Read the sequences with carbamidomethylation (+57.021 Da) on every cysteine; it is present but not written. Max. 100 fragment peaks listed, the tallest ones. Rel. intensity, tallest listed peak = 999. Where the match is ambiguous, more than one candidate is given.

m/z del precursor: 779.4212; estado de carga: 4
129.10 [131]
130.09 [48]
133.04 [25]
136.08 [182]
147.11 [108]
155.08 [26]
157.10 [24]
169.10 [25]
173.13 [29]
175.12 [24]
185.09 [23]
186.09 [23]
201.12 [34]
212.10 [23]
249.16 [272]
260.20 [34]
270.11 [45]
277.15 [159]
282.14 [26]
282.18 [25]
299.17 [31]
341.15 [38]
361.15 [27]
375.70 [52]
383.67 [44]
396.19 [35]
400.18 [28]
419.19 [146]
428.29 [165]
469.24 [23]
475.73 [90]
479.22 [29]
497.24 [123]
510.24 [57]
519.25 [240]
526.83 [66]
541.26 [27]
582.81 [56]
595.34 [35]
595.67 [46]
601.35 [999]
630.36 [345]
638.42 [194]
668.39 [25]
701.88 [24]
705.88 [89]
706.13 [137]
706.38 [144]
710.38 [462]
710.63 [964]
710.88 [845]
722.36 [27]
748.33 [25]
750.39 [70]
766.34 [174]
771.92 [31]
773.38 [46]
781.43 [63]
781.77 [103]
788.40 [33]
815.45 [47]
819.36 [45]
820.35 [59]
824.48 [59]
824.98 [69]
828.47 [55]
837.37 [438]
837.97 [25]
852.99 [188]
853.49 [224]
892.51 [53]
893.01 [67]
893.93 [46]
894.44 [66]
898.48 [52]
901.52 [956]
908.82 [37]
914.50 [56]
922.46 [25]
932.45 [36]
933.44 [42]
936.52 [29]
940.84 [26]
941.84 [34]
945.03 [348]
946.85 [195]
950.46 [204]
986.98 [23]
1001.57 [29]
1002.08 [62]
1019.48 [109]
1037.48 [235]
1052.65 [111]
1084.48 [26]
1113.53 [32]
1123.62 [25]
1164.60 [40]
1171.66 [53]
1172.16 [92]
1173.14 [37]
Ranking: {"LYPPSNTPGDALSPGGGLRPN(deam)GQTKPLPALK": "90%"}
Modifications: deamidation on N21; Monoisotopic mass: 3113.6509 Da; Backbone bonds with an ion: 13 of 30; Protein's organism: Homo sapiens; Observed mass: 3113.656 Da
Peaks accounted for:
147.11,y1
260.20,y2
428.29,y4
638.42,y6
1052.65,y10
526.83,y10^2+
824.48,y16^2+
852.99,y17^2+
901.52,y18^2+
601.35,y18^3+
945.03,y19^2+
630.36,y19^3+
1001.57,y20^2+
781.43,y24^3+
914.50,y28^3+
710.38,y29^4+
277.15,b2
1113.53,b11
129.10,y1-H2O
130.09,y1-NH3
892.51,y18-H2O^2+
893.01,y18-NH3^2+
936.52,y19-NH3^2+
249.16,a2
155.08,internal-PG
157.10,internal-PS-CO
169.10,internal-PA
173.13,internal-LS-CO
185.09,internal-PS
186.09,internal-GQ
201.12,internal-LS
212.10,internal-PGG
270.11,internal-PGD
282.14,internal-PPS
282.18,internal-LPA
341.15,internal-PGDA
396.19,internal-PPSN
400.18,internal-PSNT
497.24,internal-PPSNT
541.26,internal-PGDALS
136.08,Imm-Y
710.63,y29^4+ isotope
710.88,y29^4+ 2nd isotope
781.77,y24^3+ isotope
824.98,y16^2+ isotope
853.49,y17^2+ isotope
1002.08,y20^2+ isotope

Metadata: Species of origin: Homo sapiens. Experimental condition: strain: HEK293T; medium: DMEM with 10% fetal calf serum and 2 mM glutamine; method: Q Exactive, HCD, label-free. Which fragmentation method? HCD.